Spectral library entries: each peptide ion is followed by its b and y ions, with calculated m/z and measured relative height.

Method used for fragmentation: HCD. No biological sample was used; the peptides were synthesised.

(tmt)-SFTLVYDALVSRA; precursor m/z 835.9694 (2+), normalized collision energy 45
246.156	9	y2
317.202	68	b1
333.188	14	y3
432.257	9	y4
464.271	43	b2
545.341	74	y5
565.318	85	b3
616.378	100	y6
678.402	100	b4
731.405	6	y7
777.471	62	b5
894.468	7	y8
940.534	5	b6
993.536	7	y9
1055.561	40	b7
1106.620	6	y10
1126.598	11	b8
1207.668	4	y11
1354.737	5	y12

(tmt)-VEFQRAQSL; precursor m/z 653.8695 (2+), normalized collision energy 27
132.102	5	y1
219.134	41	y2
329.239	100	b1
347.193	13	y3
445.258	75	b5^2+
458.281	69	b2
480.777	23	b6^2+
544.806	86	b7^2+
574.331	27	y5
588.322	87	b8^2+
605.350	17	b3
702.389	9	y6
849.458	27	y7
978.500	34	y8

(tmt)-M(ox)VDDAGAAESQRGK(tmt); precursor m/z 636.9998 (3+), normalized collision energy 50
295.203	5	y3^2+
359.232	20	y4^2+
376.276	26	y1
377.206	12	b1
402.748	21	y5^2+
433.297	100	y2
467.269	4	y6^2+
476.274	4	b2
502.788	7	y7^2+
538.307	4	y8^2+
566.817	8	y9^2+
589.398	3	y3
591.301	3	b3
602.336	35	y10^2+
659.849	9	y11^2+
706.328	13	b4
717.363	3	y12^2+
766.897	3	y13^2+
777.365	3	b5
804.489	11	y5
834.386	13	b6
905.424	2	b7
933.531	5	y6
1004.569	9	y7
1075.606	5	y8
1132.627	14	y9
1203.664	12	y10
1318.691	6	y11
1433.718	4	y12
1533.716	4	b13

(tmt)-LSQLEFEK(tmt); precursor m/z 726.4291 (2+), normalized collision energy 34
343.254	100	b1
376.276	76	y1
430.286	42	b2
505.318	31	y2
558.345	59	b3
652.387	69	y3
671.429	40	b4
781.429	45	y4
800.472	56	b5
894.513	28	y5
947.540	15	b6
1022.572	12	y6
1076.583	20	b7
1109.604	43	y7

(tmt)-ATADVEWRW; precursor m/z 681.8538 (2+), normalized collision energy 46
205.097	2	y1
301.207	17	b1
361.198	41	y2
402.255	12	b2
473.292	9	b3
547.278	17	y3
588.319	100	b4
676.320	1	y4
687.387	17	b5
775.389	11	y5
816.430	12	b6
961.453	1	y7

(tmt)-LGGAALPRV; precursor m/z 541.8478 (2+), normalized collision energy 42
118.086	1	y1
274.187	2	y2
342.214	10	y7^2+
343.254	23	b1
371.240	18	y3
400.276	7	b2
457.297	11	b3
483.308	9	b8^2+
484.324	4	y4
528.334	55	b4
599.371	100	b5
626.398	2	y6
683.420	4	y7
712.456	36	b6
740.441	25	y8

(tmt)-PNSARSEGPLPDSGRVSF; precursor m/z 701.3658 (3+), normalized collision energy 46
166.086	44	y1
253.118	26	y2
327.223	1	b1
378.222	16	b5^2+
421.738	5	b6^2+
432.714	2	y8^2+
441.266	29	b2
486.259	22	b7^2+
508.288	4	y4
514.770	31	b8^2+
528.298	43	b3
563.296	24	b9^2+
565.309	7	y5
599.335	27	b4
619.838	18	b10^2+
652.341	100	y6
725.878	17	b12^2+
752.381	2	y14^2+
767.368	12	y7
769.394	5	b13^2+
797.905	4	b14^2+
831.416	2	y16^2+
864.421	31	y8
971.511	4	b7
977.505	2	y9
1028.532	3	b8
1074.558	5	y10
1131.579	11	y11
1260.622	3	y12
1347.654	4	y13

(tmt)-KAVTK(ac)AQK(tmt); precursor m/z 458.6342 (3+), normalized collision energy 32
252.671	7	y2^2+
264.689	2	b3^2+
315.213	4	b4^2+
373.242	10	y4^2+
376.276	100	y1
400.266	18	b5^2+
423.766	4	y5^2+
429.302	21	b2
435.784	13	b6^2+
504.334	73	y2
528.371	34	b3
575.371	76	y3
629.418	17	b4
745.477	11	y4
799.524	5	b5

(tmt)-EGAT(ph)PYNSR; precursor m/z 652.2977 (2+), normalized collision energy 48
175.119	100	y1
262.151	45	y2
359.213	68	b1
376.194	15	y3
416.234	71	b2
487.271	70	b3
636.310	90	y5